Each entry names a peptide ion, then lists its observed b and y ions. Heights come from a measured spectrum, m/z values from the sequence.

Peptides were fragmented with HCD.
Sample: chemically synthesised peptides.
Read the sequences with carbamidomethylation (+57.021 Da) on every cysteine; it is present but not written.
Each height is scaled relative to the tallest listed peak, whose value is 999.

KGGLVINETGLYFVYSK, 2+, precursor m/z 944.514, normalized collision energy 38
147.113	506	y(1)+
186.124	40	b(2)+
234.145	999	y(2)+
243.145	120	b(3)+
356.229	306	b(4)+
397.208	639	y(3)+
455.298	346	b(5)+
485.272	53	b(10)++
496.277	266	y(4)+
568.382	240	b(6)+
643.345	107	y(5)+
682.425	53	b(7)+
806.408	107	y(6)+
811.467	93	b(8)+
969.536	413	b(10)+
976.514	40	y(8)+
1077.562	40	y(9)+
1082.620	440	b(11)+
1245.684	253	b(12)+
1320.647	40	y(11)+

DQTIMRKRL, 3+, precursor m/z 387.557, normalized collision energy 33
132.102	50	y(1)+
244.093	110	b(2)+
286.703	40	y(4)++
288.203	20	y(2)+
352.223	390	y(5)++
408.765	310	y(6)++
416.298	50	y(3)+
459.289	999	y(7)++
523.319	80	y(8)++

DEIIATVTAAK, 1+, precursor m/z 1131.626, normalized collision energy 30
218.150	170	y(2)+
245.077	410	b(2)+
289.187	200	y(3)+
358.161	999	b(3)+
390.235	490	y(4)+
471.245	609	b(4)+
489.303	220	y(5)+
542.282	360	b(5)+
590.351	390	y(6)+
643.330	350	b(6)+
661.388	250	y(7)+
742.398	110	b(7)+
774.472	120	y(8)+
843.446	150	b(8)+

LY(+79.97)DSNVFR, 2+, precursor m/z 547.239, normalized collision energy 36
175.119	719	y(1)+
322.187	260	y(2)+
357.121	509	b(2)+
421.256	70	y(3)+
472.148	100	b(3)+
535.299	70	y(4)+
622.331	609	y(5)+
737.358	999	y(6)+
980.387	859	y(7)+

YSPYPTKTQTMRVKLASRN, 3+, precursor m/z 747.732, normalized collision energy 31
251.103	90	b(2)+
348.155	40	b(3)+
511.219	20	b(4)+
652.367	20	y(11)++
702.891	70	y(12)++
766.938	50	y(13)++
817.462	70	y(14)++
865.988	999	y(15)++
947.520	130	y(16)++
996.046	270	y(17)++
1039.562	20	y(18)++

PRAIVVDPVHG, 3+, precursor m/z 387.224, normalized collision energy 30
163.103	30	b(3)++
205.113	110	y(4)++
213.098	999	y(2)+
219.645	80	b(4)++
254.161	100	b(2)+
262.627	20	y(5)++
269.179	40	b(5)++
312.167	120	y(3)+
325.198	170	b(3)+
409.219	500	y(4)+
438.282	899	b(4)+
524.246	270	y(5)+
537.351	959	b(5)+
623.315	140	y(6)+
636.419	70	b(6)+
722.383	20	y(7)+
751.446	40	b(7)+

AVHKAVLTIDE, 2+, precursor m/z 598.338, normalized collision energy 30
148.060	290	y(1)+
171.113	120	b(2)+
254.156	100	b(5)++
263.087	999	y(2)+
308.172	200	b(3)+
376.171	140	y(3)+
410.756	310	b(8)++
436.267	140	b(4)+
467.298	120	b(9)++
477.219	60	y(4)+
507.304	150	b(5)+
513.285	220	y(9)++
524.811	440	b(10)++
590.303	50	y(5)+
606.372	310	b(6)+
719.456	340	b(7)+
820.504	519	b(8)+
888.504	60	y(8)+
933.588	160	b(9)+
1025.563	70	y(9)+
1048.615	90	b(10)+

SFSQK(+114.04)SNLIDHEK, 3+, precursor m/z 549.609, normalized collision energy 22
147.113	20	y(1)+
207.111	420	y(3)++
235.108	180	b(2)+
276.155	20	y(2)+
321.166	20	y(5)++
322.140	10	b(3)+
377.708	10	y(6)++
413.214	20	y(3)+
434.730	20	y(7)++
447.209	10	b(7)++
478.246	30	y(8)++
503.751	40	b(8)++
528.241	100	y(4)+
599.315	80	y(9)++
641.325	150	y(5)+
663.344	40	y(10)++
686.336	30	b(11)++
692.336	20	b(5)+
706.860	999	y(11)++
750.857	20	b(12)++
754.409	40	y(6)+
780.394	40	y(12)++
868.452	20	y(7)+
893.411	30	b(7)+
955.484	20	y(8)+
1006.495	20	b(8)+

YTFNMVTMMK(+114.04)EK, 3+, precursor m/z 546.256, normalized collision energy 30
147.113	60	y(1)+
265.118	160	b(2)+
276.155	80	y(2)+
325.171	20	y(4)++
390.691	60	y(5)++
412.187	30	b(3)+
441.215	50	y(6)++
518.293	420	y(3)+
526.230	310	b(4)+
649.334	669	y(4)+
657.270	340	b(5)+
686.825	20	y(10)++
737.349	10	y(11)++
756.339	40	b(6)+
780.374	450	y(5)+
857.386	20	b(7)+
881.422	999	y(6)+
980.490	120	y(7)+
1111.531	50	y(8)+
1225.574	20	y(9)+

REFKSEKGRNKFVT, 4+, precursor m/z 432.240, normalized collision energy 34
120.066	999	y(1)+
219.134	60	y(2)+
281.161	40	b(4)++
286.151	749	b(2)+
324.677	120	b(5)++
373.540	20	b(9)+++
389.198	60	b(6)++
411.555	40	b(10)+++
431.914	60	y(11)+++
433.219	559	b(3)+
453.246	100	b(7)++
454.253	370	b(11)+++
475.283	80	y(8)++
480.937	10	y(12)+++
503.276	599	b(12)+++
536.299	270	b(13)+++
539.804	30	y(9)++
559.807	20	b(9)++
561.314	350	b(4)+
583.320	130	y(10)++
616.828	70	b(10)++
647.367	20	y(11)++
648.346	30	b(5)+
680.876	210	b(11)++
754.410	90	b(12)++
777.389	70	b(6)+
821.463	20	y(7)+